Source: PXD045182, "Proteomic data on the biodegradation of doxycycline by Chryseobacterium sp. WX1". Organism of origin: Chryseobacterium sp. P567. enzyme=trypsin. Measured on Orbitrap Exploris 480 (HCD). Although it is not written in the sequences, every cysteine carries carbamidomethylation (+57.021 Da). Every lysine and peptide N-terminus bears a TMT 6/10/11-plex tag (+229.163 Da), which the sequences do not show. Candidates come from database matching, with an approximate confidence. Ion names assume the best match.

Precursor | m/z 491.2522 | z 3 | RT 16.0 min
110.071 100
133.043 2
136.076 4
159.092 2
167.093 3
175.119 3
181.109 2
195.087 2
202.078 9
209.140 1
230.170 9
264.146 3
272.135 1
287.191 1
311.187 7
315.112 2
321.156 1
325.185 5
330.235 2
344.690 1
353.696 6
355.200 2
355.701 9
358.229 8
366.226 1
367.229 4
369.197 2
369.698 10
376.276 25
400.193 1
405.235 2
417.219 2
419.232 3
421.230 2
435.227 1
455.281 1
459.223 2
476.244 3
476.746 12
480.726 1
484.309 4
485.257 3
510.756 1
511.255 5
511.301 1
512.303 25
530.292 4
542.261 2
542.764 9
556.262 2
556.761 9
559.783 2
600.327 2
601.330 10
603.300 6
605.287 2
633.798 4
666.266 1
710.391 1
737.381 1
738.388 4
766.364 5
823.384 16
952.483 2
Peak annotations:
mz,ion
175.119,y1+ +R
417.219,y3+ +QN
603.300,y4+ +W
766.364,y5+ +Y
823.384,y6+ +G
480.726,y7++ +H
287.191,b1+ +G
358.229,b2+ +A
455.281,b3+ +P
512.303,b4+ +G
325.185,b5++ +H
353.696,b6++ +G
435.227,b7++ +Y
272.135,y2-NH3+
400.193,y3-NH3+
344.690,b6-H2O++
330.235,a2+
484.309,a4+
167.093,int GH-CO
195.087,int GH
110.071,immonium H
136.076,immonium Y
159.092,immonium W
230.170,intact tag
Ranking: {"GAPGHGYWQNR": "99%"}
PTMs: only the fixed ones | Calculated monoisotopic mass: 1470.7319 Da | Error: +1.9 ppm | Matched intensity: 55% | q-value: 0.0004 | Termini: one end was not made by the enzyme | Order taken from the database: Q9-N10